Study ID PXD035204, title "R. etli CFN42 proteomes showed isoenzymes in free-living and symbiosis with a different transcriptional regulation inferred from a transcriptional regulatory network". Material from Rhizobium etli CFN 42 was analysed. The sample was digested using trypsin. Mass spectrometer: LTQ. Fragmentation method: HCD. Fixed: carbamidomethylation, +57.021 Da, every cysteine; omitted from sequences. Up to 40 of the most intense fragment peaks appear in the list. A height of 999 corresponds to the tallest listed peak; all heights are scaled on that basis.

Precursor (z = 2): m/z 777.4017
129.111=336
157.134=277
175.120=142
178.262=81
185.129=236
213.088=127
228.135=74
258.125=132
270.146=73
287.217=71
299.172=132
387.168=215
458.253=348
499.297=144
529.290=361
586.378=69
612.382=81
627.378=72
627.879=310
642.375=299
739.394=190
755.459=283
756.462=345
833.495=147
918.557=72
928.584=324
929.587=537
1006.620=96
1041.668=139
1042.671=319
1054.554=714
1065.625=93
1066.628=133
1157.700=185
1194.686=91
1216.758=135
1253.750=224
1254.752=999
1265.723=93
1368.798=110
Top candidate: WAELPAFPAMPAPR
Probability: 0.90
Molecular formula: C74H108N18O17S; Theoretical neutral mass: 1552.7861 Da; Cleavages seen: 5 of 13; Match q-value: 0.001; From protein: Hydrolase protein (RHE_CH00113, Q2KDZ8); Species: Rhizobium etli; Neutral mass: 1552.789 Da
Ions assigned: y1 at 175.120; b2 at 258.125; b3 at 387.168; y7 at 739.394; y10 at 1054.554